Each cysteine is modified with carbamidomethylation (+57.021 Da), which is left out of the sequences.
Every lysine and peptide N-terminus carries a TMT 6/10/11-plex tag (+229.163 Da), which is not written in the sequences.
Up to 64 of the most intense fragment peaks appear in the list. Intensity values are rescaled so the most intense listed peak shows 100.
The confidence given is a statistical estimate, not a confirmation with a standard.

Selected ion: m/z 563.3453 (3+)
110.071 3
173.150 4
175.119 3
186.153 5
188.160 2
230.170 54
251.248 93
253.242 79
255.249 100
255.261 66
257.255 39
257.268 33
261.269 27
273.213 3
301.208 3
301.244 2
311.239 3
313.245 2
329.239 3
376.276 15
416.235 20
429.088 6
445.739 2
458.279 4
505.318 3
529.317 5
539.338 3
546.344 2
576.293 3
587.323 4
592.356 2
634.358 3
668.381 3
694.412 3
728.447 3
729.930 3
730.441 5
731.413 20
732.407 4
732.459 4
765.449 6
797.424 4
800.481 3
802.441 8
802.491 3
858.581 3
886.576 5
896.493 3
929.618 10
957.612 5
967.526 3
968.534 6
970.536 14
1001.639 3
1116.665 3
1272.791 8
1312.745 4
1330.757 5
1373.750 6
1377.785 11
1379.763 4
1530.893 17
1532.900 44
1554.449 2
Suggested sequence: ADIKAPEEK
How sure: fairly confident
PTMs: only the fixed ones
Backbone bonds with an ion: 8 of 8
Measured neutral mass: 1687.014 Da
Stretches of unproven order: none
Peak labels:
230.170,intact tag
273.213,a1
301.208,b1
376.276,y1
416.235,b2
505.318,y2
529.317,b3
592.356,b7++
634.358,y3
694.412,y8++
731.413,y4
858.581,a4
886.576,b4
929.618,a5
957.612,b5
1272.791,y7
1312.745,b8

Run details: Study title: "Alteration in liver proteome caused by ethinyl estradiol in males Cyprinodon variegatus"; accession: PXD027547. organism=Cyprinodon variegatus. Conditions of this sample: run type: fraction series; material: liver; sex: male; TMT mix: 5 ethinyl estradiol 100 ng/L pools and 5 solvent control (DMSO) pools; time: 7 days exposure. Proteolysis: trypsin. MS used: LTQ Orbitrap Elite.